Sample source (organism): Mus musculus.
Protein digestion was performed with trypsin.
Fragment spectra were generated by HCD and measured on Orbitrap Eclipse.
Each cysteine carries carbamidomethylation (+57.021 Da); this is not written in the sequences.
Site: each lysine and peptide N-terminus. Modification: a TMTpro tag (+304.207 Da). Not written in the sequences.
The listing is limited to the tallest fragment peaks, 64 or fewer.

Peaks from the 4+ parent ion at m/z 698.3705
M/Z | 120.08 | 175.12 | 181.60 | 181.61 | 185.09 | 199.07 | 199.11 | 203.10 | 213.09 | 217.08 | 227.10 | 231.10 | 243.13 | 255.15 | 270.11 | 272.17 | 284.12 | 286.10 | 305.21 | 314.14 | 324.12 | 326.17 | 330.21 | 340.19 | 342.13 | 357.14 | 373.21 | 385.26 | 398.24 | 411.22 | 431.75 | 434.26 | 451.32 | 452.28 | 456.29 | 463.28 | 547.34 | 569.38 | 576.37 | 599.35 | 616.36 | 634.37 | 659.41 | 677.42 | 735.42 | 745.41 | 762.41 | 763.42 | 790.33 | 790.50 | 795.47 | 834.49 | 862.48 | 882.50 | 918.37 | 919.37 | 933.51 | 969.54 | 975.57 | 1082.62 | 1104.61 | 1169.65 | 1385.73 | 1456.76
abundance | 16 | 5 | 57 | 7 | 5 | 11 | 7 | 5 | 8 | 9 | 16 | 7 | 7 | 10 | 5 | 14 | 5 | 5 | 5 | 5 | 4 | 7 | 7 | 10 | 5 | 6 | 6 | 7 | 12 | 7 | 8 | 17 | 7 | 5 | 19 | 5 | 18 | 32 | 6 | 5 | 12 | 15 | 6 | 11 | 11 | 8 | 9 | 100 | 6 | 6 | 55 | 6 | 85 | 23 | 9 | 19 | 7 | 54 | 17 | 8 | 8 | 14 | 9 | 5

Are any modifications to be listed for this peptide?
No, none.

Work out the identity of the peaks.
175.12 [y1 +R] | 272.17 [y2 +P] | 385.26 [y3 +L] | 456.29 [y4 +A] | 569.38 [y5 +L] | 795.47 [y7 +PE] | 398.24 [y7(2+)] | 882.50 [y8 +S] | 969.54 [y9 +S] | 1082.62 [y10 +I] | 1169.65 [y11 +S] | 1385.73 [y13 +SE] | 1456.76 [y14 +A] | 434.26 [b1 +E] | 547.34 [b2 +L] | 634.37 [b3 +S] | 763.42 [b4 +E] | 862.48 [b5 +V] | 975.57 [b6 +L] | 1104.61 [b7 +E] | 255.15 [y2-NH3] | 616.36 [b3-H2O] | 745.41 [b4-H2O] | 735.42 [a4] | 834.49 [a5] | 185.09 [internal SP] | 199.07 [internal SE-H2O] | 199.11 [internal PE-CO] | 203.10 [internal ET-CO] | 213.09 [internal ET-H2O] | 217.08 [internal SE] | 227.10 [internal PE] | 231.10 [internal ET] | 243.13 [internal LE] | 314.14 [internal SPE] | 340.19 [internal PEL] | 411.22 [internal PELA] | 305.21 [whole tag]

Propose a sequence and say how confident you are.
ELSEVLETEASESISSPELALPR (very strong)

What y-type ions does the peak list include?
y1, y2, y3, y4, y5, y7, y8, y9, y10, y11, y13 and y14.